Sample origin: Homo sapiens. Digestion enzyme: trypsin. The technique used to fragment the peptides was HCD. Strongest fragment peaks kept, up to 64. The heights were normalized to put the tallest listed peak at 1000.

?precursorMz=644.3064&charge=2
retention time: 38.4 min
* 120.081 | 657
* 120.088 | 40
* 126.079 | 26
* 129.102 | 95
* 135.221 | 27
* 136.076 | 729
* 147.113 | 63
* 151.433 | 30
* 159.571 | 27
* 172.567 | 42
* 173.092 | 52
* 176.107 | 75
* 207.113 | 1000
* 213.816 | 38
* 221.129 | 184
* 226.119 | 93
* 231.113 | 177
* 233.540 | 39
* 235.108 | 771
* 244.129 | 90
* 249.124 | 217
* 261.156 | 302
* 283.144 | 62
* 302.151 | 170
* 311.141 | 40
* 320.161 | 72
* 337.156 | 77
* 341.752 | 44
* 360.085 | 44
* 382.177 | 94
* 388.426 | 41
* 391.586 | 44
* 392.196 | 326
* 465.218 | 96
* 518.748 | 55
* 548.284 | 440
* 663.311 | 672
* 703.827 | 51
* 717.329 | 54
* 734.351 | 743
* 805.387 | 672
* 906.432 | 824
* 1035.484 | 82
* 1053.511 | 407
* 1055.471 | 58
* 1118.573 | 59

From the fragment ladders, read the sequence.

The precursor ion at m/z 644.3064 carries charge 2+, so its neutral mass is 1286.598 Da.

Reading the y ions from the C-terminus, with water plus a proton (19.018) as the start:
y1 147.113: +128.095 = K
y2 261.156: +114.043 = N
y3 392.196: +131.040 = M
y(n) 548.284: +156.088 = possibly R, or G + V
y(n) 663.311: +115.027 = tentatively D
y(n) 734.351: +71.040 = A
y(n) 805.387: +71.036 = A
y(n) 906.432: +101.045 = T
y(n) 1053.511: +147.079 = F
Going from the last y ion to the whole peptide (MH+): 234.09 = possibly A + Y, or F + S, or H + P

b series, read from the N-terminus, starting from a proton (1.007):
b2 235.108: +234.101 = possibly A + Y, or F + S, or H + P
b3 382.177: +147.069 = F

Putting the steps together: [234.101]FTAA[115.027][156.088]MNK. This is not a full sequence.

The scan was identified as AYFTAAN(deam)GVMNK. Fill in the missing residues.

234.101: AY, 234.100 by calculation
115.027: N(deam), 115.027 by calculation
156.088: GV, 156.090 by calculation
Its calculated mass is 1286.597 Da, and the precursor gives 1286.598.

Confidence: near certain
Annotation: 120.081 imm F, 129.102 y1-H2O, 136.076 imm Y, 147.113 y1, 173.092 internal-TA, 207.113 a2, 221.129 internal-FT-CO, 231.113 internal-FT-H2O, 235.108 b2, 244.129 y2-NH3, 249.124 internal-FT, 261.156 y2, 283.144 internal-YF-CO, 302.151 internal-FTA-H2O, 311.141 internal-YF, 320.161 internal-FTA, 382.177 b3, 392.196 y3, 465.218 b4-H2O, 518.748 y10-NH3 2+, 548.284 y5, 663.311 y6, 717.329 y7-NH3, 734.351 y7, 805.387 y8, 906.432 y9, 1035.484 y10-H2O, 1053.511 y10